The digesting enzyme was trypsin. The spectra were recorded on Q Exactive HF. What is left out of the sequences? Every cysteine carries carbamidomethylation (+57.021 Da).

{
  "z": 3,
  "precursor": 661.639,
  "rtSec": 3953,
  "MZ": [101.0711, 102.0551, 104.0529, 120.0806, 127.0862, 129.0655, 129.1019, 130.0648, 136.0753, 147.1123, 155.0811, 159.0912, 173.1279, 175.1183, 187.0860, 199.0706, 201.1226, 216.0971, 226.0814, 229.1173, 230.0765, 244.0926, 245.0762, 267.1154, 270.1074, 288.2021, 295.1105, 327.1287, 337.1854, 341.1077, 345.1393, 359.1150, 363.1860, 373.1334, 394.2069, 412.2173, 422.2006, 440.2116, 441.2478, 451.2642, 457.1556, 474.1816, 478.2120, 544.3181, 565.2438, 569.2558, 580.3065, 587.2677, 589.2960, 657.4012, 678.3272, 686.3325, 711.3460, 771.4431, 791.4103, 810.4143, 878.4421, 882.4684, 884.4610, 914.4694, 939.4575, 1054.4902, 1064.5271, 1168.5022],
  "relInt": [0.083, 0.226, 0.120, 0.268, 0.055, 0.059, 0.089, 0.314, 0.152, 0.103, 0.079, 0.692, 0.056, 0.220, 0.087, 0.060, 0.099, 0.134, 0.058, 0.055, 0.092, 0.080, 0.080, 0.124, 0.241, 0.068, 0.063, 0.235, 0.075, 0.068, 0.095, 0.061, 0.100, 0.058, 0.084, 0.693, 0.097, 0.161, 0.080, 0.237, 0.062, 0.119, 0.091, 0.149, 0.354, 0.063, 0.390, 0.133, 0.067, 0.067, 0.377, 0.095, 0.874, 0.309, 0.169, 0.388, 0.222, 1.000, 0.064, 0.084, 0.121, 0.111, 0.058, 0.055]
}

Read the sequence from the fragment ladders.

Precursor m/z 661.639 at 3+ works out to 1981.895 Da neutral mass.

y ladder as read from the C-terminus, with water plus a proton (19.018) as the base:
y1 175.1183: +156.1005 = R
y2 288.2021: +113.0838 = L/I
y3 451.2642: +163.0621 = Y
y4 580.3065: +129.0423 = E
y5 711.3460: +131.0395 = M
y6 810.4143: +99.0683 = V
y7 939.4575: +129.0432 = E
y8 1054.4902: +115.0327 = D
Last y ion to whole peptide (MH+): 928.41 = an open gap

b series, read from the N-terminus, beginning at a proton (1.007):
b2 216.0971: +215.0898 = tentatively N + T, or Q + S, order unknown
b3 345.1393: +129.0422 = E
b4 474.1816: +129.0423 = E
b5 587.2677: +113.0861 = L/I
b6 686.3325: +99.0648 = V

Across the two ladders, b 686.3325 to the complement of y 1054.4902: 243.09 = tentatively D + Q, or E + N, or G + W, order unknown

So far the sequence reads [215.0898]EELV[243.09]DEVMEYLR, with masses in place of the unread parts. Any L could be I.

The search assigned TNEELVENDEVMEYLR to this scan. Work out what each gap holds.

215.0898 = TN (calculated 215.091)
243.09 = EN (calculated 243.086)
Peptide mass: 1981.894 Da (calculated).

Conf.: 0.99
Assignments:
102.0551 E immonium
104.0529 M immonium
136.0753 Y immonium
175.1183 y1
199.0706 b2-NH3
216.0971 b2
288.2021 y2
327.1287 b3-H2O
345.1393 b3
373.1334 NEE internal
451.2642 y3
457.1556 b4-NH3
474.1816 b4
569.2558 b5-H2O
580.3065 y4
587.2677 b5
686.3325 b6
711.3460 y5
810.4143 y6
939.4575 y7
1054.4902 y8
Apparently also in the isolation window: GPDGIPGSSLFFK (2+, m/z 661.35): y1 147.1123, b2 155.0811, b3 270.1074, b5 440.2116, y3 441.2478, y8 882.4684